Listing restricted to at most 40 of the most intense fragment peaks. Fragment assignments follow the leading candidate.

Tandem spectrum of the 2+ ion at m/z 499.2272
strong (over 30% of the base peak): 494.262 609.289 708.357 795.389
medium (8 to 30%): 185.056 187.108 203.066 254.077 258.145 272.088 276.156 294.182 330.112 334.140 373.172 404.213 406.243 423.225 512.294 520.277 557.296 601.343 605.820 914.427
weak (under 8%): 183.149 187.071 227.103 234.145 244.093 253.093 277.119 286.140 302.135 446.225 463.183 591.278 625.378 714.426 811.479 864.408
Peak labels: 185.056: b2-H2O | 187.071: internal-DA | 187.108: internal-SV | 203.066: b2 | 258.145: y2-H2O | 272.088: b3-H2O | 276.156: y2 | 277.119: internal-FE | 286.140: internal-VDA | 302.135: internal-SVD | 334.140: internal-DAF | 373.172: internal-SVDA | 423.225: y3 | 463.183: internal-DAFE | 494.262: y4 | 591.278: y5-H2O | 609.289: y5 | 708.357: y6 | 795.389: y7 | 864.408: y8-H2O
Candidate sequences:
  DSSVDAFEK (high)
Modifications: none
Formula: C42H64N10O18
Theoretical neutral mass: 996.4400 Da
Precursor error: -0.2 ppm
Explained intensity: 70%
Neutral mass: 996.440 Da

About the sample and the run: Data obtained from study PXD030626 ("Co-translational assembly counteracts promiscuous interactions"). Sample: Saccharomyces cerevisiae. Recorded for this sample: material: affinity pull-down eluate. Cleaved with trypsin. The instrument in this experiment was Orbitrap Fusion Lumos. Charge deconvolution was applied to those fragments whose charge was readable.